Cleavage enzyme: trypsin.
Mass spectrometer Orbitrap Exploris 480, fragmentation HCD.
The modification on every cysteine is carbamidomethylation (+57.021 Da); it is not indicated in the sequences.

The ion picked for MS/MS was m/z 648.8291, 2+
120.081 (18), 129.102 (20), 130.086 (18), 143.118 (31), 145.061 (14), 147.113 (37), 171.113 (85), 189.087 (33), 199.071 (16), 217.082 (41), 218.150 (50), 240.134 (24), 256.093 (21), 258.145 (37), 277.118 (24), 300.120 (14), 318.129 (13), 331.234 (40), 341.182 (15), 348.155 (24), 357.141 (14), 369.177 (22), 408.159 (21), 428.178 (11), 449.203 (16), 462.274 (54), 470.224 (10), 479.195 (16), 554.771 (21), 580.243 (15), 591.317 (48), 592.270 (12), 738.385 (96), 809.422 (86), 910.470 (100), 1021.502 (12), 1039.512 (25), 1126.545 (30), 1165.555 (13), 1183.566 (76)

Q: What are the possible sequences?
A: LGSETAFEMLAK
Certainty: 99%

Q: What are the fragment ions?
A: 120.081 is immonium F | 129.102 is y1-18 | 130.086 is y1-17 | 143.118 is a2 | 145.061 is internal-GS | 147.113 is y1 | 171.113 is b2 | 189.087 is internal-SE-28 | 199.071 is internal-SE-18 | 217.082 is internal-SE | 218.150 is y2 | 240.134 is b3-18 | 258.145 is b3 | 277.118 is internal-FE | 300.120 is internal-SET-18 | 318.129 is internal-SET | 331.234 is y3 | 348.155 is internal-AFE | 369.177 is b4-18 | 408.159 is internal-FEM | 449.203 is internal-ETAF | 462.274 is y4 | 470.224 is b5-18 | 479.195 is internal-AFEM | 554.771 is y10-18^2+ | 591.317 is y5 | 738.385 is y6 | 809.422 is y7 | 910.470 is y8 | 1021.502 is y9-18 | 1039.512 is y9 | 1126.545 is y10 | 1165.555 is y11-18 | 1183.566 is y11

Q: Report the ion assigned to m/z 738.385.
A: m/z: 738.385 | Ion: y6 | Description: the last 6 residues (FEMLAK), charge 1+

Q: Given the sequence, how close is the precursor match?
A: The theoretical value, m/z 648.8288, yields a relative error of +0.4 ppm.